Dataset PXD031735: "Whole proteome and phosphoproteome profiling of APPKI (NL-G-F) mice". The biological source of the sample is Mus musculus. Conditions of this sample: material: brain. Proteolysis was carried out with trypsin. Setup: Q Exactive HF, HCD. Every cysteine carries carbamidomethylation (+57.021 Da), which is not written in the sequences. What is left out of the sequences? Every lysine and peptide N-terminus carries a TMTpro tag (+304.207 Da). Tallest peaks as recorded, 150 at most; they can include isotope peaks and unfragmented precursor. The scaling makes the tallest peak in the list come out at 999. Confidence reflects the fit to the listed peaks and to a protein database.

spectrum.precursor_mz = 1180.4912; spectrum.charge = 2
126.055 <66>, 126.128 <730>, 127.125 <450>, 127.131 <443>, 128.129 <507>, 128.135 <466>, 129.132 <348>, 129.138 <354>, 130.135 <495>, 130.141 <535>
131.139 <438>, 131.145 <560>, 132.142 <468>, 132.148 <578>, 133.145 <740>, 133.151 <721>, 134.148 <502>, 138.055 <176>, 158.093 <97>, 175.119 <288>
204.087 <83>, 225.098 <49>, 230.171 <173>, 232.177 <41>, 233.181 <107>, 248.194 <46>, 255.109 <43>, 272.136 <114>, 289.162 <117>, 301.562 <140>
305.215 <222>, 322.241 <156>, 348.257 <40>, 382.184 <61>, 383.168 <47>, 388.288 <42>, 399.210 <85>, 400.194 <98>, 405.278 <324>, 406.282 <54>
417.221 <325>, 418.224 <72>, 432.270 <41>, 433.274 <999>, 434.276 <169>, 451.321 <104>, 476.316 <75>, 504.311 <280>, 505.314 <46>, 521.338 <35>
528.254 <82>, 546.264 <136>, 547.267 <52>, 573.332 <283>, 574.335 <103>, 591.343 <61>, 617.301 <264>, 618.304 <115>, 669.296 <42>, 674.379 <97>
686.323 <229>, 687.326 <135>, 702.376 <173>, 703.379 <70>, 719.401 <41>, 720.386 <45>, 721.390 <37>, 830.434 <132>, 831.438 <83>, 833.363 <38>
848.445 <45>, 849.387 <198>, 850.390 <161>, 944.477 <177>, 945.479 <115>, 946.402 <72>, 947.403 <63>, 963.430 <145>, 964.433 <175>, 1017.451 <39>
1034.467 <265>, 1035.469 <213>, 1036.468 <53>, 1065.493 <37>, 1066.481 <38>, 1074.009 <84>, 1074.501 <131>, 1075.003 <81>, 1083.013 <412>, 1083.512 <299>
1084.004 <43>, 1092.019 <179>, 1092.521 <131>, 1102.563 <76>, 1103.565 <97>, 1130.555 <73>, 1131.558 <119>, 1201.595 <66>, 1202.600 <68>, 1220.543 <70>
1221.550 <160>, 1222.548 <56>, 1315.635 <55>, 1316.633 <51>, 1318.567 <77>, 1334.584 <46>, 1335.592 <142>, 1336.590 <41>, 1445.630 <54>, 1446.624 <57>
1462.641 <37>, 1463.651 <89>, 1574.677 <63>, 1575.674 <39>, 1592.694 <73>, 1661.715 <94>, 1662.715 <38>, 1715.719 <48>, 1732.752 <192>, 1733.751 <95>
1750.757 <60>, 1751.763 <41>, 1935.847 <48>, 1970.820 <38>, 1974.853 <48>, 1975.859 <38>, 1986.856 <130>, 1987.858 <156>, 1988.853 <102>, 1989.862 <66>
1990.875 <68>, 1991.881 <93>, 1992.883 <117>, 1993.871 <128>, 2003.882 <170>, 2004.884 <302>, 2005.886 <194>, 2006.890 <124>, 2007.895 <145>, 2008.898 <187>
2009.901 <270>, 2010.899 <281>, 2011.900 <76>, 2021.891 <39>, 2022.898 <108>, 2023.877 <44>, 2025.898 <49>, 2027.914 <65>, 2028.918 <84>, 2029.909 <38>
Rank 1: QAS[Phospho]EQNWANYS[Phospho]AEQNR, 99%
PTMs: phosphorylation on S3 and phosphorylation on S11 | Molecular formula: C86[13C]7H141N27[15N]2O39P2 | Monoisotopic mass: 2358.9592 Da | Precursor mass error: +3.7 ppm | Backbone bonds with an ion: 7 of 15 | Protein match: Gap junction alpha-1 protein (Gja1, P23242) | Protein positions: 304-319
Marked peaks: tag reporter (126.128); tag reporter (127.125); tag reporter (127.131); tag reporter (128.129); tag reporter (128.135); tag reporter (129.132); tag reporter (129.138); tag reporter (130.135); tag reporter (130.141); tag reporter (131.139); tag reporter (131.145); tag reporter (132.142); tag reporter (132.148); tag reporter (133.145); tag reporter (133.151); tag reporter (134.148); y(1)-NH3 (158.093); y(1) (175.119); y(2)-NH3 (272.136); y(2) (289.162); intact tag (305.215); y(3)-H2O (399.210); y(3)-NH3 (400.194); a(1) (405.278); a(1) isotope (406.282); y(3) (417.221); y(3) isotope (418.224); b(1) (433.274); b(1) isotope (434.276); a(2) (476.316); b(2) (504.311); b(2) isotope (505.314); y(4)-H2O (528.254); y(4) (546.264); y(4) isotope (547.267); b(3)-H3PO4 (573.332); b(3)-H3PO4 isotope (574.335); y(5) (617.301); y(5) isotope (618.304); y(6)-H3PO4 (686.323); y(6)-H3PO4 isotope (687.326); b(4)-H3PO4 (702.376); b(4)-H3PO4 isotope (703.379); b(5)-H3PO4 (830.434); b(5)-H3PO4 isotope (831.438); y(7)-H3PO4 (849.387); y(7)-H3PO4 isotope (850.390); b(6)-H3PO4 (944.477); b(6)-H3PO4 isotope (945.479); y(8)-H3PO4 (963.430); y(8)-H3PO4 isotope (964.433); y(9)-H3PO4 (1034.467); y(9)-H3PO4 isotope (1035.469); y(9)-H3PO4 2nd isotope (1036.468); b(7)-H3PO4 (1130.555); b(8)-H3PO4 (1201.595); b(8)-H3PO4 isotope (1202.600); y(10)-H3PO4 (1220.543); b(9)-H3PO4 (1315.635); b(9)-H3PO4 isotope (1316.633); y(11)-H3PO4 (1334.584); y(12)-H3PO4 (1462.641)